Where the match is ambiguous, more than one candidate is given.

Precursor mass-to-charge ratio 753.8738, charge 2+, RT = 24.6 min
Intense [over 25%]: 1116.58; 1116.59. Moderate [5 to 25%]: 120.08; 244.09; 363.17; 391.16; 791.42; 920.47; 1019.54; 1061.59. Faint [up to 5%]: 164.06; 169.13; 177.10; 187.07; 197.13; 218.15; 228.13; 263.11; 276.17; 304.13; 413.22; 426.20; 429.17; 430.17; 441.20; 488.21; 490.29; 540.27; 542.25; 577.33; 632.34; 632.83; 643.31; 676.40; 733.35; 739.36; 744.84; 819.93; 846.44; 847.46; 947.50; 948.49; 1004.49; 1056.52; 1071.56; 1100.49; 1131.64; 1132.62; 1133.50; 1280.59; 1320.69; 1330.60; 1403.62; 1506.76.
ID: DAGFPVEDVSTITR
Posterior probability: 99%
Mods: none
Molecular formula: C65H103N17O24
Matched intensity: 66%
Neutral mass: 1505.733 Da
Fragment assignments:
120.08 → F immonium
187.07 → b2
197.13 → int PV
244.09 → b3
276.17 → y2
363.17 → a4
391.16 → b4
441.20 → int PVED
488.21 → b5
490.29 → y4
577.33 → y5
632.34 → y11++
676.40 → y6
791.42 → y7
920.47 → y8
1019.54 → y9
1100.49 → b11-H2O
1116.59 → y10
1320.69 → y12

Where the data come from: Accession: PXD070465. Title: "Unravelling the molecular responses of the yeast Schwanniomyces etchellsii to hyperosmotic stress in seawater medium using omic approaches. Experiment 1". The sample: organism: Schwanniomyces etchellsii; strain: CECT 11406; material: yeast cells. Cleavage enzyme: trypsin. Acquired on TripleTOF 6600+.